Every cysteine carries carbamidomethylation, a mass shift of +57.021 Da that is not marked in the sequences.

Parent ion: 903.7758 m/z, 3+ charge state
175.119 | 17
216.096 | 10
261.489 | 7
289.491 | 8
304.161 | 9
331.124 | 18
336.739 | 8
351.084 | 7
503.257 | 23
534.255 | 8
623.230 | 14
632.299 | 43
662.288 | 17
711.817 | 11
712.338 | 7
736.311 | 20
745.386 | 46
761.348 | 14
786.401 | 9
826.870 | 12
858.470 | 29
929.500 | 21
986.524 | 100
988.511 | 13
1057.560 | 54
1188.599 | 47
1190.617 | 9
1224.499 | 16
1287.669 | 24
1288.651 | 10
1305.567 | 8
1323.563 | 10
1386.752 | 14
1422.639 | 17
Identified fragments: 175.119 = y1 | 216.096 = b2 | 304.161 = y2 | 331.124 = b3 | 503.257 = y4 | 623.230 = b5 | 632.299 = y5 | 736.311 = b6 | 745.386 = y6 | 858.470 = y7 | 929.500 = y8 | 986.524 = y9 | 1057.560 = y10 | 1188.599 = y11 | 1224.499 = b12 | 1287.669 = y12 | 1305.567 = b13-18 | 1323.563 = b13 | 1386.752 = y13 | 1422.639 = b14
Leading candidate: SQDYEIGDGTTGVVVMAGALLEQAER
Assignment confidence: near certain, 99%
Modified residues: none | Formula: C114H185N31O43S | Explained intensity: 80% | Cleavages seen: 17 of 25 | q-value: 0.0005 | Residues the ladder does not order: S1-Q2, Y4-E5, G7-G12, Q23-A24

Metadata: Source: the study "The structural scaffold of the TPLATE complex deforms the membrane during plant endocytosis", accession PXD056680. The sample was taken from Arabidopsis thaliana. The peptides result from digestion with trypsin.